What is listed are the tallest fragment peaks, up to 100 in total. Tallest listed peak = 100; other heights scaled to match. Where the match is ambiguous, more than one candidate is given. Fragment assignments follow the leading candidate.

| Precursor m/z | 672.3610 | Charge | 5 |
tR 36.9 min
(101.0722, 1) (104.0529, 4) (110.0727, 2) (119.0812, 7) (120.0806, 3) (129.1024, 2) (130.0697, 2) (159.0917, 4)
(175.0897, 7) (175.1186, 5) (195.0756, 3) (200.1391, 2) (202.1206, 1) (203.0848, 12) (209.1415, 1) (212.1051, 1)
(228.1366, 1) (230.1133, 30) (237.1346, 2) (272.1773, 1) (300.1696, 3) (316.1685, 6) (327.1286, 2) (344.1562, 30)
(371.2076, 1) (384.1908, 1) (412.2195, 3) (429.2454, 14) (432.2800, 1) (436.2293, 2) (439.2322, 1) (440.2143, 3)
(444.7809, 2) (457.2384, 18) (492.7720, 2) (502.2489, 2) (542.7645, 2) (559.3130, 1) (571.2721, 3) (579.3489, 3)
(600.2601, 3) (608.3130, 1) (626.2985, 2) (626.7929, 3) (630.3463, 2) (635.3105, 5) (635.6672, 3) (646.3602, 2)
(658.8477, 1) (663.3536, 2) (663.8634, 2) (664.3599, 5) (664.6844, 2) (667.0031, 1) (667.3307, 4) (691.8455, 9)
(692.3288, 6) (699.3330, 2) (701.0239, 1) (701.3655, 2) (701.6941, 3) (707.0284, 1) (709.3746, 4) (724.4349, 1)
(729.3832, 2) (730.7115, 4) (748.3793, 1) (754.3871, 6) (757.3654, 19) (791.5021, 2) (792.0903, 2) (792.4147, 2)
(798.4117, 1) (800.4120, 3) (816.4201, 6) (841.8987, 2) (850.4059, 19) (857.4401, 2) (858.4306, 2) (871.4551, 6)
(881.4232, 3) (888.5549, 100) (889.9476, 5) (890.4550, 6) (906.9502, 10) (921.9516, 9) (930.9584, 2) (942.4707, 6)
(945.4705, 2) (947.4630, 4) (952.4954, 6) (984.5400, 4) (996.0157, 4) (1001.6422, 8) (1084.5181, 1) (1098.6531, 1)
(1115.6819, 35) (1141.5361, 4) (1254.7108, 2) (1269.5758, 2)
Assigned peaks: 101.0722 -> imm Q | 120.0806 -> imm F | 175.1186 -> y1 | 436.2293 -> b9^2 | 492.7720 -> b10^2 | 646.3602 -> y6 | 707.0284 -> y19^3 | 729.3832 -> b7 | 730.7115 -> y20^3 | 754.3871 -> y21^3 | 792.0903 -> y22^3 | 800.4120 -> b8 | 871.4551 -> b9 | 952.4954 -> y17^2 | 984.5400 -> b10 | 996.0157 -> y18^2
Likeliest peptide: KDVTADVAALLAAQSPSVQKEFEQGKDVGSIR
Match probability: 0.90
Modifications: none | Molecular formula: C145H241N41O50 | Mass error: +3.3 ppm | Matched intensity: 9% | Cleavages seen: 11 of 31 | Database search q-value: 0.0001 | Taxon: Akkermansia muciniphila | Precursor neutral mass: 3356.769 Da
Likely co-fragmented peptide: TQNIPVIFLTAK [z=2] - 230.1133 -> b2 | 344.1562 -> b3 | 432.2800 -> y4 | 457.2384 -> b4 | 579.3489 -> y5 | 791.5021 -> y7 | 888.5549 -> y8 | 1001.6422 -> y9 | 1115.6819 -> y10

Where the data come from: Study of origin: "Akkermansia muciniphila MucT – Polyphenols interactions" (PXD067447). Source species: Akkermansia muciniphila ATCC BAA-835. Conditions of this sample: strain: MucT (ATCC BAA-835); material: cells; medium: basal medium; treatment: vehicle control; time: 12 h. Protease used: trypsin. MS/MS on Orbitrap Exploris 480, fragmentation by HCD.